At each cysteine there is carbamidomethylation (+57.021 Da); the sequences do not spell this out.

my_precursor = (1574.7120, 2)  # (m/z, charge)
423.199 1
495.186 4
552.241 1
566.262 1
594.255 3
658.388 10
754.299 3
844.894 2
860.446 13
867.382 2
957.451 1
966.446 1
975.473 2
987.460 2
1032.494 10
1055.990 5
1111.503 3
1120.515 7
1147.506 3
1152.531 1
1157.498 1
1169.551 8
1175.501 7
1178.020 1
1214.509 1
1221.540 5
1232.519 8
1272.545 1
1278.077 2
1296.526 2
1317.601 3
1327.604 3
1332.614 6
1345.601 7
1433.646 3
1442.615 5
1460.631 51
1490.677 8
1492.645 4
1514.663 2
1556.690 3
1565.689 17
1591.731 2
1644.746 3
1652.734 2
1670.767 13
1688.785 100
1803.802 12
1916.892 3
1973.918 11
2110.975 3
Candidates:
- FW(+31.99)EVISDEHGIDPTGTYHGDSDLQLER - 85%
Cleavages seen: 18 of 26
Measured neutral mass: 3147.409 Da
Residues whose order the peaks leave open: F1-E3, G15-T16, S21-D22, L23-R27
Peaks accounted for:
ion	m/z
int. HGID	423.199
b3	495.186
a4	566.262
b4	594.255
y5	658.388
y15²⁺	844.894
y7	860.446
y8	975.473
y18²⁺	987.460
y9	1032.494
y19²⁺	1055.990
y20-H2O²⁺	1111.503
y20²⁺	1120.515
a9	1147.506
y10-NH3	1152.531
y10	1169.551
b9	1175.501
y21²⁺	1178.020
b10-H2O	1214.509
y22²⁺	1221.540
b10	1232.519
y23²⁺	1278.077
a11	1317.601
y11	1332.614
b11	1345.601
b12-H2O	1442.615
b12	1460.631
y13	1490.677
precursor-H2O²⁺	1565.689
y14	1591.731
y15-H2O	1670.767
y15	1688.785
y16	1803.802
y17	1916.892
y18	1973.918
y19	2110.975

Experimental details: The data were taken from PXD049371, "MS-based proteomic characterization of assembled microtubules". Sample species: Bos taurus. The study examines whether GDP-tubulin can assemble into microtubules. Proteomics compares the protein content of tubulin purified from bovine brain (Total) with microtubules grown from stable GMPCPP seeds in the presence of GDP-tubulin or GTP-tubulin. Cleaved with trypsin. Source instrument: Q Exactive HF.